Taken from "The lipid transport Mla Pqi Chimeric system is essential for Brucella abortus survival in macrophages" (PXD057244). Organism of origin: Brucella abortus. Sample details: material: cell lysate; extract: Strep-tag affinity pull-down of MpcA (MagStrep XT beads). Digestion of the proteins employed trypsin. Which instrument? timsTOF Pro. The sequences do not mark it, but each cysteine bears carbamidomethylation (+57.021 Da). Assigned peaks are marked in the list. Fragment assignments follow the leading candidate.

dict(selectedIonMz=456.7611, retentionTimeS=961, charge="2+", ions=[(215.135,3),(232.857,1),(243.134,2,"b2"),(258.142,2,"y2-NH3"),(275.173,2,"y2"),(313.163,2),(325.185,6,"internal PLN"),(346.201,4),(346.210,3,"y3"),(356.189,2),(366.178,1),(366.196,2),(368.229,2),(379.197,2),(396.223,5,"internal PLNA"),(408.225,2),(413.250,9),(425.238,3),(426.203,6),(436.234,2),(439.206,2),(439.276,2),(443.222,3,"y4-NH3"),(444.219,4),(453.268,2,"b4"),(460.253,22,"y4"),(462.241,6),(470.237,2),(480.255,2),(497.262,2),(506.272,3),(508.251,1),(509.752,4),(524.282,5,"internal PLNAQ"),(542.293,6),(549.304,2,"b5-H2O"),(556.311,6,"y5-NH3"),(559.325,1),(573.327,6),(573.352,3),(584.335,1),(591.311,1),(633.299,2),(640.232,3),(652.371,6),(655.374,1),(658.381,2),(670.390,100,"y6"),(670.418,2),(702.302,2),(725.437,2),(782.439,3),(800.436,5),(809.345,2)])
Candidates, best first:
  LEPLNAQK	0.99
Formula: C40H69N11O13; Mass error: +0.0 ppm; Protein match: Acetyltransferase, GNAT family (BruAb2_0091, Q579Z2); Residues: 25-32; Observed mass: 911.508 Da